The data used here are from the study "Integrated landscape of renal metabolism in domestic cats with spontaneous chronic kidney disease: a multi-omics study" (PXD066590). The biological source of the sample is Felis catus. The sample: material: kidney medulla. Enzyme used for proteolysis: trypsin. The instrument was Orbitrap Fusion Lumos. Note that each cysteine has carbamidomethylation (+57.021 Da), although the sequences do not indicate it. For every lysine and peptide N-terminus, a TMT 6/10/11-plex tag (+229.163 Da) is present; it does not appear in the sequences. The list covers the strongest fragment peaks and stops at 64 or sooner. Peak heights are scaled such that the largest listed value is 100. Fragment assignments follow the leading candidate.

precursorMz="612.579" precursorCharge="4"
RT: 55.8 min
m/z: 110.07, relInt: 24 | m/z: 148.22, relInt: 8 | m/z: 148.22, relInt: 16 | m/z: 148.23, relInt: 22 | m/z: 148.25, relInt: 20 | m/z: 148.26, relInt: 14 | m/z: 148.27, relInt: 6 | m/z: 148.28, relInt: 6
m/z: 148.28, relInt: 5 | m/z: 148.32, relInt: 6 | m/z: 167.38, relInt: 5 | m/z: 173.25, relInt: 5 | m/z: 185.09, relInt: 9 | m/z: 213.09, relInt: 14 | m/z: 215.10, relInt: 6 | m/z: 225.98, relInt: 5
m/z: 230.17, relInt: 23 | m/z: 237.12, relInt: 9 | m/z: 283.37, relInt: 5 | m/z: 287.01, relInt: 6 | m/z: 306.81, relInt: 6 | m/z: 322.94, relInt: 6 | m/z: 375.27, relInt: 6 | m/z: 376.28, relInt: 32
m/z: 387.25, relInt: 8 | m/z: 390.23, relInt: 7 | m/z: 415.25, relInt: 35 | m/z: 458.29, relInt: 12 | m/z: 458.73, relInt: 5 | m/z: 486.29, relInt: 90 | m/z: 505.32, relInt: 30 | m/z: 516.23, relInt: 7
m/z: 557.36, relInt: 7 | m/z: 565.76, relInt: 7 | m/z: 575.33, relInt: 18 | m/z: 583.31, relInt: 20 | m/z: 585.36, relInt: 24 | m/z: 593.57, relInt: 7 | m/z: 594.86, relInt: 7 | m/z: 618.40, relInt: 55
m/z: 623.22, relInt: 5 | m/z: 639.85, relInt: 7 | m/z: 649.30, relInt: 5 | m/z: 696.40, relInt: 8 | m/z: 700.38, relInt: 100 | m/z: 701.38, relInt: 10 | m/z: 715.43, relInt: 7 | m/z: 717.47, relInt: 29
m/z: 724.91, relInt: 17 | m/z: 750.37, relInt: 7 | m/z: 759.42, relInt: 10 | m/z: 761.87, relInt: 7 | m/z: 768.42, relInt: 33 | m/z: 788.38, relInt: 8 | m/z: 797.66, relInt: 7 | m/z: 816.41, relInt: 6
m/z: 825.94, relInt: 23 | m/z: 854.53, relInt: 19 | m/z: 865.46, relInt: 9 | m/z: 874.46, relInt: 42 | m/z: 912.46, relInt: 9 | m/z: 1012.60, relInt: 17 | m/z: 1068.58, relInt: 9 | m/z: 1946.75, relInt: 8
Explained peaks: 376.28 y1+ +K | 505.32 y2+ +E | 618.40 y3+ +L | 717.47 y4+ +V | 854.53 y5+ +H | 1012.60 y7+ +SA | 575.33 y8++ +H | 639.85 y9++ +E | 696.40 y10++ +L | 724.91 y11++ +G | 768.42 y12++ +S | 825.94 y13++ +D | 874.46 y14++ +P | 583.31 y14+++ | 415.25 b3+ +GGA | 486.29 b4+ +A | 585.36 b5+ +V | 700.38 b6+ +D | 912.46 b8+ +PD | 761.87 b14++ | 759.42 y12-H2O++ | 865.46 y14-H2O++ | 788.38 b15-H2O++ | 387.25 a3+ | 458.29 a4+ | 557.36 a5+ | 185.09 internal DP-CO | 213.09 internal DP | 215.10 internal VD | 110.07 H immonium | 230.17 cleaved tag
Proposed peptides:
  GGAAVDPDSGLEHSAHVLEK	secure, 99%
Elemental formula: C100[13C]8H173N27[15N]2O35
Share of listed intensity explained: 74%
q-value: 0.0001
From protein: Poly [ADP-ribose] polymerase (PARP1, A0ABI7WKR3)
Species: Felis catus